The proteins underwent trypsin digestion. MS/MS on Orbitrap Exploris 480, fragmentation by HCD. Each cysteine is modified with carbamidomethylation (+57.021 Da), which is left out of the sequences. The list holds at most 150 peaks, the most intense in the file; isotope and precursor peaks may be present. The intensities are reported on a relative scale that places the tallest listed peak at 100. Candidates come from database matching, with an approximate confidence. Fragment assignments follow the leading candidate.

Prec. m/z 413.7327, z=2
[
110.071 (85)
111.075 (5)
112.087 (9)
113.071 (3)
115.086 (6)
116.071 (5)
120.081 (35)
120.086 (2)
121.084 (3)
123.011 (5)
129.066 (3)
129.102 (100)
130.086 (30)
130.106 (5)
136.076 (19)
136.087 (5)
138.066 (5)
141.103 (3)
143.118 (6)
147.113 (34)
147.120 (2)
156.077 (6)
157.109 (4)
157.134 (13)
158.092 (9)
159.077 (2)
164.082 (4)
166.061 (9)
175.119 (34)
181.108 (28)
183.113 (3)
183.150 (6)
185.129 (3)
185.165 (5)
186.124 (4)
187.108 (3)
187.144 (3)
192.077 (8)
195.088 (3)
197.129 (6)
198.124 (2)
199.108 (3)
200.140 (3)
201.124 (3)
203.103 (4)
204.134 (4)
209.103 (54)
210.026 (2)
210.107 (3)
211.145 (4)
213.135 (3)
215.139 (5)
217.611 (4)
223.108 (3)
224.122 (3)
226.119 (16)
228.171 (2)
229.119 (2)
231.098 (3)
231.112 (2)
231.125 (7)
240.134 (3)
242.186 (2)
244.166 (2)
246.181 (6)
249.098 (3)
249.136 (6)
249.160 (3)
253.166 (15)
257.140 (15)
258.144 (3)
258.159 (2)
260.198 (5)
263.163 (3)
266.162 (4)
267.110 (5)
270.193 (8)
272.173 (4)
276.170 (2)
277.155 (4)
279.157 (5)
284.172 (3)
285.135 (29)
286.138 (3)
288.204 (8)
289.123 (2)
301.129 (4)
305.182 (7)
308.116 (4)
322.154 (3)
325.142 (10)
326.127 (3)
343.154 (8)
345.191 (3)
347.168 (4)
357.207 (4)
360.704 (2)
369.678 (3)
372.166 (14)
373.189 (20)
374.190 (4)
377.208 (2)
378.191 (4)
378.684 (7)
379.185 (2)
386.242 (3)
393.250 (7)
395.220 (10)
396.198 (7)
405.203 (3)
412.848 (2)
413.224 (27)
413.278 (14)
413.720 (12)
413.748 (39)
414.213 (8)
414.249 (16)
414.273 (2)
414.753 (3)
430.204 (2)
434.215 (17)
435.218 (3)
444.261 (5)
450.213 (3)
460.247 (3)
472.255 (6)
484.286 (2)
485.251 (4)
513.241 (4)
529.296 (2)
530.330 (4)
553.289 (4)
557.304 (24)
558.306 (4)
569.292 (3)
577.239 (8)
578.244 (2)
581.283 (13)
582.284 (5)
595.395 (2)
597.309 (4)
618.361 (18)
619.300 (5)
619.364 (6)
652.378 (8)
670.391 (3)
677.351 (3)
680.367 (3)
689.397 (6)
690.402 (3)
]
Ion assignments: 110.071 [Imm-H], 111.075 [Imm-H M+1], 120.081 [Imm-F], 121.084 [Imm-F M+1], 129.102 [y1-H2O+], 130.086 [y1-NH3+], 130.106 [y1-H2O+ M+1], 147.113 [y1+], 181.108 [a2+], 209.103 [b2+], 210.107 [b2+ M+1], 217.611 [b4++], 228.171 [y2-H2O+], 246.181 [y2+], 373.189 [int PQF], 374.190 [int PQF M+1], 393.250 [y3+], 434.215 [b4+], 435.218 [b4+ M+1], 472.255 [int PQFV], 553.289 [a5+], 581.283 [b5+], 582.284 [b5+ M+1], 618.361 [y5+], 619.364 [y5+ M+1], 689.397 [y6+], 690.402 [y6+ M+1]
Ranking:
1. HAPQFVK (fairly confident, 95%)
Mods: none
Share of listed intensity explained: 41%
Observed mass: 825.451 Da
Cleavage: one end was not made by the enzyme
Order taken from the database: P3-Q4